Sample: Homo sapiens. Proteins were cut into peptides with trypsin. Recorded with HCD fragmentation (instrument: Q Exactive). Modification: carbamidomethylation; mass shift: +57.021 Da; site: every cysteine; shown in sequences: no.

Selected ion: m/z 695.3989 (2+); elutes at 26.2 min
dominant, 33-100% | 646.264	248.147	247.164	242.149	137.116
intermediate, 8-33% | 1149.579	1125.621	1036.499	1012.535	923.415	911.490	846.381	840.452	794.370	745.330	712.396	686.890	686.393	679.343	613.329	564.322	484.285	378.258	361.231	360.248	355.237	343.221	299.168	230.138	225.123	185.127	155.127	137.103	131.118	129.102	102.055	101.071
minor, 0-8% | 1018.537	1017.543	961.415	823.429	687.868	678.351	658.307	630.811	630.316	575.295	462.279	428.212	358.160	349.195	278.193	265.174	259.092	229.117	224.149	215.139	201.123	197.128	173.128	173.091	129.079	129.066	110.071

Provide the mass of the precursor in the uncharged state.
(m/z − 1.00728) × 2 = 1388.783 Da.

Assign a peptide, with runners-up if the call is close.
QK[+8.0142]LTAQVEELSK[+8.0142], 99%

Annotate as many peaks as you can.
101.071 = a1, 102.055 = immonium E, 137.116 = y1-H2O, 155.127 = y1, 173.091 = int TA, 173.128 = int LS-CO, 197.128 = int LT-H2O, 201.123 = int LS, 215.139 = int LT, 224.149 = y2-H2O, 229.117 = int VE, 247.164 = b2-H2O, 248.147 = b2-NH3, 259.092 = int EE, 265.174 = b2, 299.168 = int AQV, 358.160 = int VEE, 360.248 = b3-H2O, 361.231 = b3-NH3, 378.258 = b3, 428.212 = int AQVE, 462.279 = b4-NH3, 484.285 = y4, 613.329 = y5, 686.393 = p-H2O^2, 686.890 = p-NH3^2, 712.396 = y6, 823.429 = y7-NH3, 840.452 = y7, 911.490 = y8, 1012.535 = y9, 1017.543 = b9-H2O, 1125.621 = y10

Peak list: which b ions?
b2 and b3.